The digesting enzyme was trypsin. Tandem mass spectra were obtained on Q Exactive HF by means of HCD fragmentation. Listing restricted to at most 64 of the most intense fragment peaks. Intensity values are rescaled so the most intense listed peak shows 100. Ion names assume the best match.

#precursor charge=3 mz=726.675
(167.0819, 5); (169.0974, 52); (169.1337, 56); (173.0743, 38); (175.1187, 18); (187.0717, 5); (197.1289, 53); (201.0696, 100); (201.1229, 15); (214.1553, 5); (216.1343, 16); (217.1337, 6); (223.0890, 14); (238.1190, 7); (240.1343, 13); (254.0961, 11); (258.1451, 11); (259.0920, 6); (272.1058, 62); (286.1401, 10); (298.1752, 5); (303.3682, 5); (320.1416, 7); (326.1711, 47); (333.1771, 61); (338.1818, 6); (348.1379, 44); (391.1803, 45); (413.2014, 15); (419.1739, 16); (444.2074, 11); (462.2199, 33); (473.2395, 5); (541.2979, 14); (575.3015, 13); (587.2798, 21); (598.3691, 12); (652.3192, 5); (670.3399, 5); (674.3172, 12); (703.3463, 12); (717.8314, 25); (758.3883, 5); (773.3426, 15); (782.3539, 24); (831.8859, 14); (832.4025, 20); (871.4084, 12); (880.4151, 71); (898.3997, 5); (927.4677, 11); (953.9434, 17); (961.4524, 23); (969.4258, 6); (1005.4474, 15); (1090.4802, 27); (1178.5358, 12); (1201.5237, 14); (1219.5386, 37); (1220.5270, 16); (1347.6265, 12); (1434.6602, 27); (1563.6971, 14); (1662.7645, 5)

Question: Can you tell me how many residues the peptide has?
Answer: 19 residues.

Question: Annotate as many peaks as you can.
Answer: y3 (333.1771); y4 (462.2199); y5 (575.3015); y7 (832.4025); y8 (961.4524); y9 (1090.4802); y10 (1219.5386); y11 (1347.6265); y11++ (674.3172); y12 (1434.6602); y12++ (717.8314); y13 (1563.6971); y13++ (782.3539); y14 (1662.7645); y14++ (831.8859); y15++ (880.4151); y16++ (953.9434); y17++ (1005.4474); b2 (169.0974); b3 (272.1058); b4 (419.1739); y2-H2O (258.1451); y4-H2O (444.2074); y10-H2O (1201.5237); y13-H2O++ (773.3426); y15-H2O++ (871.4084); b3-H2O (254.0961); a4 (391.1803); internal PV-CO (169.1337); internal PC-CO (173.0743); internal EG (187.0717); internal PV (197.1289); internal PC (201.0696); internal SK (216.1343); internal EE (259.0920); internal PVE (326.1711); internal PCF (348.1379); internal PVES (413.2014); internal FPVE (473.2395); internal PVESK (541.2979); internal PVESKE (670.3399)

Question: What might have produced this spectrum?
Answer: APCFPVESKEEEEQIEGEK
How sure: very high
Competing matches: none